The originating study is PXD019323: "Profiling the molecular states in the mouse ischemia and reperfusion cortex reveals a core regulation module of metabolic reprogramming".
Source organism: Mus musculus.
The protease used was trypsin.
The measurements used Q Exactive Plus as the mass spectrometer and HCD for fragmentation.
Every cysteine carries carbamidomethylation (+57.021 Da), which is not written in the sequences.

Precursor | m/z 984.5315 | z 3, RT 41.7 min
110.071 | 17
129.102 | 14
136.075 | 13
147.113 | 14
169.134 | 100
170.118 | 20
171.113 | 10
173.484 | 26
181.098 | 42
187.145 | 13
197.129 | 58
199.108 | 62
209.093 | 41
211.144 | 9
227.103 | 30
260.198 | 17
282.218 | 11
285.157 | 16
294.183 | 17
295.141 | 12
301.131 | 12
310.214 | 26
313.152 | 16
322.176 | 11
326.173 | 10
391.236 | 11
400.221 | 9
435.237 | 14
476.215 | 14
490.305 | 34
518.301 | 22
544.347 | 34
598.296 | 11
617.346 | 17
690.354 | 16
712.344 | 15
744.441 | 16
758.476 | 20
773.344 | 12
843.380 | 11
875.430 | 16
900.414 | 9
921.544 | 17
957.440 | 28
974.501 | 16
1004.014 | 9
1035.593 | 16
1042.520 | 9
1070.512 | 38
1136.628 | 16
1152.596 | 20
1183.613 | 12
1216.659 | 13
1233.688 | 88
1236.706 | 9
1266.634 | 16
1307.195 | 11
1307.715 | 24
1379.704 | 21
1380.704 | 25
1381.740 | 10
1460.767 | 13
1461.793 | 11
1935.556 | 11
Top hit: EPIPVLPTVHYNMGGIPTNYK(+86.04)GQVLK (prob. 40%)
Observed mass: 2950.573 Da
Peaks accounted for:
110.071 | 17 immonium H
129.102 | 14 y1-H2O
136.075 | 13 immonium Y
147.113 | 14 y1
169.134 | 100 n/a
170.118 | 20 n/a
171.113 | 10 n/a
173.484 | 26 n/a
181.098 | 42 n/a
187.145 | 13 n/a
197.129 | 58 n/a
199.108 | 62 a2
209.093 | 41 b2-H2O
211.144 | 9 n/a
227.103 | 30 b2
260.198 | 17 y2
282.218 | 11 n/a
285.157 | 16 GQV internal
294.183 | 17 n/a
295.141 | 12 PTN-H2O internal
301.131 | 12 n/a
310.214 | 26 IPV internal
313.152 | 16 PTN internal
322.176 | 11 b3-H2O
326.173 | 10 n/a
391.236 | 11 n/a
400.221 | 9 K(+86.04)GQ internal
435.237 | 14 PTVH internal
476.215 | 14 PTNY internal
490.305 | 34 n/a
518.301 | 22 y8++
544.347 | 34 y5
598.296 | 11 PTVHY internal
617.346 | 17 y10++
690.354 | 16 n/a
712.344 | 15 PTVHYN internal
744.441 | 16 n/a
758.476 | 20 y6
773.344 | 12 n/a
843.380 | 11 n/a
875.430 | 16 n/a
900.414 | 9 n/a
921.544 | 17 y7
957.440 | 28 n/a
974.501 | 16 n/a
1004.014 | 9 n/a
1035.593 | 16 y8
1042.520 | 9 n/a
1070.512 | 38 n/a
1136.628 | 16 y9
1152.596 | 20 n/a
1183.613 | 12 n/a
1216.659 | 13 y10-NH3
1233.688 | 88 y10
1236.706 | 9 n/a
1266.634 | 16 n/a
1307.195 | 11 n/a
1307.715 | 24 n/a
1379.704 | 21 n/a
1380.704 | 25 n/a
1381.740 | 10 n/a
1460.767 | 13 n/a
1461.793 | 11 n/a
1935.556 | 11 n/a